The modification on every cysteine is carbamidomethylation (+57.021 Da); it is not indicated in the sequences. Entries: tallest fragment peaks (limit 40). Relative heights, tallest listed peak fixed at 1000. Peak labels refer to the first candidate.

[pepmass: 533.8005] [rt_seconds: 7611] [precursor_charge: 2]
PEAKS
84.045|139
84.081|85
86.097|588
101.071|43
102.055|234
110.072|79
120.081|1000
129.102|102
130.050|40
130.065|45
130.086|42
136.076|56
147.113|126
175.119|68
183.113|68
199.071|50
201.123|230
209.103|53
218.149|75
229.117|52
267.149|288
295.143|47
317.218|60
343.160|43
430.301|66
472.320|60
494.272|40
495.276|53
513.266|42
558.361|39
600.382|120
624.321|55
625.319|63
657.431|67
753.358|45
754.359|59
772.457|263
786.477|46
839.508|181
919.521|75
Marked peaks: y1 147.113, y3 317.218, y4 430.301, y5 558.361, y6 657.431, y7 772.457, y8 919.521, b2 295.143, y1-H2O 129.102, y1-NH3 130.086, a2 267.149, int. DVQ 343.160, imm. Q-NH3 84.045, imm. K-NH3 84.081, imm. L/I 86.097, imm. Q 101.071, imm. F 120.081
Ranked matches:
* FFDVQLGIK [99%]
PTMs: none; Monoisotopic mass: 1065.5859 Da; Precursor mass error: +0.5 ppm; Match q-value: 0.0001; Protein match: Mammalian ependymin-related protein 1 (Epdr1, Q99M71); Position in protein: 191-199; Residues the ladder does not order: G7-I8

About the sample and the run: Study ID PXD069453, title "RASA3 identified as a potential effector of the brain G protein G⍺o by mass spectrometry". Origin (species): Mus musculus. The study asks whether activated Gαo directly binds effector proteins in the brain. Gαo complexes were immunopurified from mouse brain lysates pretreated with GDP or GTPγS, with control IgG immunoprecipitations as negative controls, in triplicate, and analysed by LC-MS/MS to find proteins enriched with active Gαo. The sample: material: whole brain lysate immunoprecipitate; treatment: control IgG IP; extract: gel plug in-gel tryptic digest. Digest: trypsin. The measurements were made on Q Exactive Plus.